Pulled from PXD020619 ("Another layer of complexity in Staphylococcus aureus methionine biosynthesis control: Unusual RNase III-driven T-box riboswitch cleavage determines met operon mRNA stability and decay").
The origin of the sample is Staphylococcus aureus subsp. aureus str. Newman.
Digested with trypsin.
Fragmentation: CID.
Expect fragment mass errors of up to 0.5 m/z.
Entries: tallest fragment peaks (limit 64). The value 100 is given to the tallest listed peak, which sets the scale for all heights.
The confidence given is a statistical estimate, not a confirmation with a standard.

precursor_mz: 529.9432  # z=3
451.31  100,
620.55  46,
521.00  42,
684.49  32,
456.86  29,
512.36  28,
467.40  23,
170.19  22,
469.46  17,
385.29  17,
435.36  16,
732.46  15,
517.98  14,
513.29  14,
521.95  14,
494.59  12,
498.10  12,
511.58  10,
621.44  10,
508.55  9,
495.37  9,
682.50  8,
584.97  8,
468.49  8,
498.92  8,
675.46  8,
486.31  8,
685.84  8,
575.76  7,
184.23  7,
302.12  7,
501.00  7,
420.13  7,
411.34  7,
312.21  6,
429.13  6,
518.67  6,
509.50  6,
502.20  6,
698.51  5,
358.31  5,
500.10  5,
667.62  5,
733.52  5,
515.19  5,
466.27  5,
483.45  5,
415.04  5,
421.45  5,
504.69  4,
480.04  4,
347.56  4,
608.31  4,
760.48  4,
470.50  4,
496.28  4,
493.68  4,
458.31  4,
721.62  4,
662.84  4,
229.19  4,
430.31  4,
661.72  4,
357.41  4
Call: GYKAEGLHGDITQAK - confident, 99%
Formula: C69H110N20O23
Theoretical neutral mass: 1586.8053 Da
Precursor error: +1.6 ppm
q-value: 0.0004
Order not fixed by the main ion series: G1-Y2, E5-L7, G9-K15
Peak assignments: 435.36 -> y8^2+, 456.86 -> y13^3+, 584.97 -> y11^2+, 620.55 -> y12^2+, 684.49 -> y13^2+, 732.46 -> y7, 733.52 -> y7 iso1